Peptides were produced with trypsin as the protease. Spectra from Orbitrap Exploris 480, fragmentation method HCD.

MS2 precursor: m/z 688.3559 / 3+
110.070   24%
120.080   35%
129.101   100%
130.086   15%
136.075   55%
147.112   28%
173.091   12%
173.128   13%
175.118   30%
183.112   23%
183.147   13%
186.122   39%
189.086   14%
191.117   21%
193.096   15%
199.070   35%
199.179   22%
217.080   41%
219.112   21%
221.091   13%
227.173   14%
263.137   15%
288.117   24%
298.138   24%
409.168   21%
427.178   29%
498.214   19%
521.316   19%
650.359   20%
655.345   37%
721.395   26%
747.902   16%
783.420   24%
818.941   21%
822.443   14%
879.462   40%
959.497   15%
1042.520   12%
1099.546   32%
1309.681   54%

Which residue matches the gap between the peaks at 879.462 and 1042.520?
The separation is 163.058, consistent with tyrosine (Y) at residue mass 163.063.

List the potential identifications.
(pyro)-QVSEAAGKPLGYGTAEFAKR
Estimated confidence: almost certain
Competing matches: nothing close

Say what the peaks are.
175.118 is y1+ +R, 521.316 is y4+ +FAK, 650.359 is y5+ +E, 721.395 is y6+ +A, 822.443 is y7+ +T, 879.462 is y8+ +G, 1042.520 is y9+ +Y, 1099.546 is y10+ +G, 1309.681 is y12+ +PL, 655.345 is y12++, 747.902 is y14++ +GK, 783.420 is y15++ +A, 818.941 is y16++ +A, 298.138 is b3+ +(pyro)-QVS, 427.178 is b4+ +E, 498.214 is b5+ +A, 193.096 is b2-H2O+, 409.168 is b4-H2O+, 183.112 is a2+, 173.091 is internal TA, 186.122 is internal GK, 189.086 is internal SE-CO, 191.117 is internal FA-CO, 199.070 is internal SE-H2O, 217.080 is internal SE, 219.112 is internal FA, 221.091 is internal GY, 288.117 is internal SEA, 120.080 is immonium F, 136.075 is immonium Y

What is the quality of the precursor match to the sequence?
m/z calculated: 688.3567. Resulting error: -1.2 ppm.

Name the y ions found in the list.
y1, y4, y5, y6, y7, y8, y9, y10, y12, y14, y15 and y16.

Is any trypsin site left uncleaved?
missed=1; after K19.